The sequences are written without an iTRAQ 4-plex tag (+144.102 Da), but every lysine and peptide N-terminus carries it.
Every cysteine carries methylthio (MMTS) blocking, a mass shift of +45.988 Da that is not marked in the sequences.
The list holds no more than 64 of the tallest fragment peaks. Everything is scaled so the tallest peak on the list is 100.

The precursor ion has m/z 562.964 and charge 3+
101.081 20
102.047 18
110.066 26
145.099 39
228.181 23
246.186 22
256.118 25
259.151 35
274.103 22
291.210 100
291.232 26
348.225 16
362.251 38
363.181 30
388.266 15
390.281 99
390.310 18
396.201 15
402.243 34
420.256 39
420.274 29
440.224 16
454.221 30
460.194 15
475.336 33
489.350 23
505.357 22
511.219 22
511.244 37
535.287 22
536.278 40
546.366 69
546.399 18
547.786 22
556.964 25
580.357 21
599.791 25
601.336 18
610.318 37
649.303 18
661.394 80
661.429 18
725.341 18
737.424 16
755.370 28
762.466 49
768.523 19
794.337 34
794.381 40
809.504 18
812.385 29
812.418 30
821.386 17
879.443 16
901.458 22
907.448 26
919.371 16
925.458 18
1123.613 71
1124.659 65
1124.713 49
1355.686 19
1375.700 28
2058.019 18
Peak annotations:
- 291.210: y1
- 390.281: y2
- 489.350: y3
- 546.366: y4
- 661.394: y5
- 259.151: b1
- 511.244: b3
- 256.118: b3 2+
- 610.318: b4
- 725.341: b5
- 925.458: b7
- 649.303: b11 2+
- 907.448: b7-H2O
- 454.221: b7-H2O 2+
- 556.964: parent-H2O 3+
- 274.103: internal-TDG
Suggested sequence: NHDVDSLTDGVVK (near certain, 99%)
Calculated mass: 1685.8828 Da
Intensity explained: 34%
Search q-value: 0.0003

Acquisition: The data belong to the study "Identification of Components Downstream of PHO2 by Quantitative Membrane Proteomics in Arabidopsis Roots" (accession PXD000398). Derived from Arabidopsis thaliana. Recorded for this sample: material: root; fraction: SCX fraction 48. The digesting enzyme was trypsin. Acquisition instrument: TripleTOF 5600.